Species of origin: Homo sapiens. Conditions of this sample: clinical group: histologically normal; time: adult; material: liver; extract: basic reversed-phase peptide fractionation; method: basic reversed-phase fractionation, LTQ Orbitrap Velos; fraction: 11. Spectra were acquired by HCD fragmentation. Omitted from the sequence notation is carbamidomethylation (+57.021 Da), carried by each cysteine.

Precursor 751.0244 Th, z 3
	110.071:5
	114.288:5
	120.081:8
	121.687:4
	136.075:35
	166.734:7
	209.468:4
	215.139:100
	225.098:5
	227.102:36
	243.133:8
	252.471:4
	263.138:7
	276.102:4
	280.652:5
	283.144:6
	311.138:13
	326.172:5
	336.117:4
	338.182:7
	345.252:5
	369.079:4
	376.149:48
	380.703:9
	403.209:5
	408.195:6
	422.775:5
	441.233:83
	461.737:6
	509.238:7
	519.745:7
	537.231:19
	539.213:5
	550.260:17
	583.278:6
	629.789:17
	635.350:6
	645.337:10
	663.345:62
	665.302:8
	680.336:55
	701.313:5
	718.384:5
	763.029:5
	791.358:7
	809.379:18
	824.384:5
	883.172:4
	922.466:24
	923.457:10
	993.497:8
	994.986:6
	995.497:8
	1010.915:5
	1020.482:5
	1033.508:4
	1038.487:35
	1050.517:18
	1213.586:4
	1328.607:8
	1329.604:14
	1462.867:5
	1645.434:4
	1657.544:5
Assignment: HSLPDLPYDYGALEPHIN[Deamidated]AQ
Estimated probability: 65%
Competing matches: HSLPDLPYDYGALEPHINAQ[Deamidated] (prob. 30%)
Positional isomers that this scan does not fully resolve.
From protein: Superoxide dismutase [Mn], mitochondrial (SOD2, P04179)
Position in protein: 26-45
Precursor neutral mass: 2250.051 Da
Annotated peaks, assuming the first: {"215.139": "LE-28 internal", "663.345": "b6", "680.336": "y6", "376.149": "PYD internal", "227.102": "EP internal", "136.075": "imm(Y)", "1038.487": "b9", "922.466": "y8", "1050.517": "y10", "809.379": "y7", "550.260": "b5", "629.789": "b11^2", "1329.604": "b12", "923.457": "b8", "645.337": "b6-18", "380.703": "b7^2", "243.133": "LE internal", "1328.607": "y12", "993.497": "y9", "665.302": "b12^2", "338.182": "b3", "519.745": "b9^2", "791.358": "y7-18", "583.278": "y5", "461.737": "y8^2", "635.350": "a6", "539.213": "PYDY internal", "701.313": "PDLPYD internal", "1020.482": "b9-18", "110.071": "imm(H)", "225.098": "b2", "326.172": "LPD internal", "1213.586": "y11", "336.117": "DYG internal"}